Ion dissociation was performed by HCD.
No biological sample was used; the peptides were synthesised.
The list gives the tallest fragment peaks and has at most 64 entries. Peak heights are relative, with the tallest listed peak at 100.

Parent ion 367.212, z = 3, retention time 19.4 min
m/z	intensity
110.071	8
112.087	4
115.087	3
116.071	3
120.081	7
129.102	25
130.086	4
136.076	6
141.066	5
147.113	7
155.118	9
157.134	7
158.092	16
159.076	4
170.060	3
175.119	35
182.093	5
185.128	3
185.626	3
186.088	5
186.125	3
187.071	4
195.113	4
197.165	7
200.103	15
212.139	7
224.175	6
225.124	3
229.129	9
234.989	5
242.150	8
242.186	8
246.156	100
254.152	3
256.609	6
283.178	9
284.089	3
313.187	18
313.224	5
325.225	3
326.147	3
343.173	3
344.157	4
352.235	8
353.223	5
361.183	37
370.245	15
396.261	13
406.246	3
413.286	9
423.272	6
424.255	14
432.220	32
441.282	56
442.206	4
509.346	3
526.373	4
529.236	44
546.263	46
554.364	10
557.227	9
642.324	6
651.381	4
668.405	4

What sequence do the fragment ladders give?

The uncharged mass of the precursor at m/z 367.212 (3+) is 1098.614 Da.

y series, reading in from the C-terminus, initial value water plus a proton (19.018):
y1 175.119: +156.101 = R
y2 246.156: +71.037 = A
y3 361.183: +115.027 = D
y4 432.220: +71.037 = A
y5 546.263: +114.043 = N
Last y ion to MH+: 553.36 = a stretch that the mass alone does not identify

From the N-terminus, the b series, with one proton (1.007) as its origin:
b2 242.186: +241.179 = a gap (could be K + L/I, in either order)
b3 370.245: +128.059 = Q
b4 441.282: +71.037 = A
b5 554.364: +113.082 = L/I
b6 668.405: +114.041 = N

Combined: {241.179}QALNADAR. These steps give only the mass of each gap. I and L are not distinguished.

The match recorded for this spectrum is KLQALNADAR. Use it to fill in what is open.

KL weighs 241.179, for the gap of 241.179.
Peptide mass: 1098.615 Da (calculated).

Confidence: 0.99
Interpreted peaks: [(175.119, "y(1) +R"), (246.156, "y(2) +A"), (361.183, "y(3) +D"), (432.220, "y(4) +A"), (546.263, "y(5) +N"), (242.186, "b(2) +KL"), (370.245, "b(3) +Q"), (185.626, "b(3)(2+)"), (441.282, "b(4) +A"), (554.364, "b(5) +L"), (668.405, "b(6) +N"), (158.092, "y(1)-17"), (229.129, "y(2)-17"), (343.173, "y(3)-18"), (344.157, "y(3)-17"), (529.236, "y(5)-17"), (642.324, "y(6)-17"), (224.175, "b(2)-18"), (352.235, "b(3)-18"), (423.272, "b(4)-18"), (424.255, "b(4)-17"), (212.139, "b(4)-18(2+)"), (651.381, "b(6)-17"), (413.286, "a(4)"), (526.373, "a(5)"), (157.134, "int(AL-28)"), (159.076, "int(AD-28)"), (185.128, "int(AL)"), (186.088, "int(NA)"), (187.071, "int(AD)"), (200.103, "int(QA)"), (242.150, "int(LQ)"), (313.187, "int(LQA)"), (112.087, "Imm-R-17")]